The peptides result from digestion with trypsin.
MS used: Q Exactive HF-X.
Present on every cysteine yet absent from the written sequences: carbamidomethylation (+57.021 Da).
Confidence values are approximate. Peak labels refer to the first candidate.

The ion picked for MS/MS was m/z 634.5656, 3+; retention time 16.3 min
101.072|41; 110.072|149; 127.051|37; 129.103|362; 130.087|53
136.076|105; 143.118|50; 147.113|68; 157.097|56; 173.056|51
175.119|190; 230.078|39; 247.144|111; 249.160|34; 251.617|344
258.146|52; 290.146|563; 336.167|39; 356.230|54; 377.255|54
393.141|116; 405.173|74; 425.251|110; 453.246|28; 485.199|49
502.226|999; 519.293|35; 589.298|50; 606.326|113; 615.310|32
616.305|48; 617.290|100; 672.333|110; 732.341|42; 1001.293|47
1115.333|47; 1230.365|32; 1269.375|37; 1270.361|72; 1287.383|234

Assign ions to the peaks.
ion	m/z
y1 +R	175.12
y2 +D	290.15
y3 +D	405.17
y4 +P	502.23
y4^2	251.62
y5 +I	615.31
y6 +G	672.33
b2 +GD	173.06
b9	1001.29
b10 +N	1115.33
b11 +D	1230.37
b12 +G	1287.38
y4-17	485.20
b12-18	1269.38
b12-17	1270.36
internal DN	230.08
Imm-H	110.07

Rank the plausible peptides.
GDACDHDDDNDGIPDDR
Confidence: very strong